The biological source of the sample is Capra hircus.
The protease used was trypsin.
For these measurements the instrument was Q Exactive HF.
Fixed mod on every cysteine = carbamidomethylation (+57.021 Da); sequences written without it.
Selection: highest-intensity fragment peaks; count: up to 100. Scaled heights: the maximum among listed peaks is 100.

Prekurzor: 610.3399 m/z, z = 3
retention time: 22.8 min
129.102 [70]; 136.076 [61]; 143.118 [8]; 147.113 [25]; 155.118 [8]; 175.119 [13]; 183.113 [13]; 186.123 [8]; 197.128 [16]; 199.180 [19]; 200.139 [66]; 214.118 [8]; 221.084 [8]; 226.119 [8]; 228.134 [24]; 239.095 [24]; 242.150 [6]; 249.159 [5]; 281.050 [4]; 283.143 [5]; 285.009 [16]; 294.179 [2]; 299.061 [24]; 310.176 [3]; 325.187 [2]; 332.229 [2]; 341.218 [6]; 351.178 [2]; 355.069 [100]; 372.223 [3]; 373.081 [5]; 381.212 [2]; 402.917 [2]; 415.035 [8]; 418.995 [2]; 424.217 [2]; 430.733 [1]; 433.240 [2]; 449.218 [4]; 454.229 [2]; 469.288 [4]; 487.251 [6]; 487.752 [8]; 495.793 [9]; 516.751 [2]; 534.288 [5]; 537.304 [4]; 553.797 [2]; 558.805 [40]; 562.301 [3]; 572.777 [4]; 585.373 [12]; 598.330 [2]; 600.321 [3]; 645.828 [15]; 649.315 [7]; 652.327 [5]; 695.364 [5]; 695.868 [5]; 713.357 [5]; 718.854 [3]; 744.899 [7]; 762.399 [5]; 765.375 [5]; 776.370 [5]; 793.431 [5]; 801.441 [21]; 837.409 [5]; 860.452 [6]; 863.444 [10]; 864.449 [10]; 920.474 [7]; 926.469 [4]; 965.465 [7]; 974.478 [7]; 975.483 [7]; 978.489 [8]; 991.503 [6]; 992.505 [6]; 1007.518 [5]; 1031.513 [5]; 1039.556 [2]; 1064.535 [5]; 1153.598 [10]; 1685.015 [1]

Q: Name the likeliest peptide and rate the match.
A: NILVVHNINVDEHGKK, probability 0.99

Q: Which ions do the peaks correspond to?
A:
y_1-H2O	129.102
y_1	147.113
a_2	200.139
b_2	228.134
y_3	332.229
b_3	341.218
internal-VHN	351.178
y_4	469.288
y_5	598.330
y_11 2+	645.828
y_12 2+	695.364
y_12 2+ M+1	695.868
y_6	713.357
y_13 2+	744.899
y_14 2+	801.441
y_8	926.469
y_9	1039.556
y_10	1153.598

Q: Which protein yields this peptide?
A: Lipocalin/cytosolic fatty-acid binding domain-containing protein (A0A8C2RUC1), residues 109 to 124 (not unique: other genes encoding it, 2).